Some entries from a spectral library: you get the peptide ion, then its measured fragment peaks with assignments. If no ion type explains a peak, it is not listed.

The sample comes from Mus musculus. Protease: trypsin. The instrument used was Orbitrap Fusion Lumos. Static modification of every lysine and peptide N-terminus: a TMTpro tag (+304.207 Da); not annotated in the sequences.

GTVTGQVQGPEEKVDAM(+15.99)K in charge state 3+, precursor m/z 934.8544
2134.164/23 (b15)
1920.079/18 (b13)
1358.727/14 (b11)
1132.626/24 (b9)
1075.606/61 (b8)
947.547/44 (b7)
913.522/37 (parent-CH4SO+++)
887.511/12 (int. PEEKV)
848.479/100 (b6)
819.491/27 (y5-CH4SO)
784.414/17 (y4)
720.419/58 (b5)
669.393/38 (y3)
663.400/46 (b4)
605.394/66 (y3-CH4SO)
562.351/84 (b3)
534.358/40 (a3)
463.283/54 (b2)
451.319/53 (y1)
435.288/17 (a2)
362.235/29 (b1)
305.214/43 (cleaved tag)
P(correct): 99%